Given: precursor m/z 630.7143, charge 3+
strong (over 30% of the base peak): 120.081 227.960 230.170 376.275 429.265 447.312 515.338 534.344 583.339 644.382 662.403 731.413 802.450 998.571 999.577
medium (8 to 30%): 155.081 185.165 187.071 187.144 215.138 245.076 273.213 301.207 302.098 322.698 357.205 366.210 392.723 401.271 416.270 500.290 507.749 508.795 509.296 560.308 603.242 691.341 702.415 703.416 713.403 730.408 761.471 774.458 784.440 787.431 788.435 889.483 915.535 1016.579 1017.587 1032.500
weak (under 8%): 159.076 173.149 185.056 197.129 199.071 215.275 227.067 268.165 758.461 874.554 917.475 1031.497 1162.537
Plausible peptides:
* [TMT6plex]-SVVESAITLVQSAK[TMT6plex] (confident, 99%)
Monoisotopic mass: 1889.1239 Da | Mass error: -1.5 ppm | Neutral mass: 1889.121 Da
Assignments: {"159.076": "internal SA", "187.144": "internal IT-CO", "197.129": "internal IT-H2O", "215.138": "internal IT", "230.170": "cleaved tag", "322.698": "y4-H2O++", "376.275": "y1+", "416.270": "b2+", "429.265": "y6-NH3++", "447.312": "y2+", "515.338": "b3+", "534.344": "y3+", "644.382": "b4+", "662.403": "y4+", "703.416": "a5+", "713.403": "b5-H2O+", "731.413": "b5+", "761.471": "y5+", "774.458": "a6+", "784.440": "b6-H2O+", "802.450": "b6+", "874.554": "y6+", "915.535": "b7+", "998.571": "b8-H2O+", "999.577": "b8-H2O+ iso1", "1016.579": "b8+", "1017.587": "b8+ iso1"}

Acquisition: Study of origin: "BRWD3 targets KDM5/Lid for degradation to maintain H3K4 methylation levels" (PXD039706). Source organism: Drosophila melanogaster. The study asks how the Cul4-DDB1 substrate receptor BRWD3 controls H3K4 methylation in Drosophila. Anti-HA immunoprecipitates from embryos expressing BRWD3-HA and from Oregon-R control embryos (three biological replicates each) were TMT-labelled, pooled and analysed together to find BRWD3 interactors. Sample conditions: material: embryos; time: 18-24 h after egg laying; extract: anti-HA immunoprecipitation; mixed conditions: BRWD3-HA IP and Oregon-R control IP, 3 replicates each. The digest was prepared with trypsin. Measured on Orbitrap Fusion (HCD).